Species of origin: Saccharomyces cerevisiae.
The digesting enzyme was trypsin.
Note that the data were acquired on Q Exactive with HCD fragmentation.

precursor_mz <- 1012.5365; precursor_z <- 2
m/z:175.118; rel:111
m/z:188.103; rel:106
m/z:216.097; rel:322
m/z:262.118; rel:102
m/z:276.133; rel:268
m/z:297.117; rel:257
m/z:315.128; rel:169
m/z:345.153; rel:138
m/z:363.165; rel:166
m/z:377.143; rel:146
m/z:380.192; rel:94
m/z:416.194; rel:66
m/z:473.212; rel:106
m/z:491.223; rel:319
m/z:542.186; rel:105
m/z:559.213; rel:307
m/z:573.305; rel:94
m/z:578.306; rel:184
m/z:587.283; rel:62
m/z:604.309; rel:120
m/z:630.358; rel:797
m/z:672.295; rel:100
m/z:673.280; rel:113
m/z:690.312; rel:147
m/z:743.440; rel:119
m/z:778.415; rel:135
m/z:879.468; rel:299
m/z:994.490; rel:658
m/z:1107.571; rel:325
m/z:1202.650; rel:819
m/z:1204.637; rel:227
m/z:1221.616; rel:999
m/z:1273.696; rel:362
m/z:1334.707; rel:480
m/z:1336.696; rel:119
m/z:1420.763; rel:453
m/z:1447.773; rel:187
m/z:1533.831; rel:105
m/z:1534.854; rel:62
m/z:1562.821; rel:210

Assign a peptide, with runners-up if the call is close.
#1 NTFQIFAPSQFLPTWVK	0.99

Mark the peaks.
188.10 -> a2+, 216.10 -> b2+, 276.13 -> int. FQ, 345.15 -> b3-H2O+, 363.17 -> b3+, 473.21 -> b4-H2O+, 491.22 -> b4+, 573.31 -> int. PSQFL, 587.28 -> b5-NH3+, 604.31 -> b5+, 630.36 -> y5+, 743.44 -> y6+, 1202.65 -> y10+, 1273.70 -> y11+, 1420.76 -> y12+, 1533.83 -> y13+

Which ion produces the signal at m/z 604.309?
The peak at m/z 604.309 is assigned to b5+, which represents the first 5 residues (NTFQI), charge 1+.

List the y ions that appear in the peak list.
y5, y6, y10, y11, y12 and y13.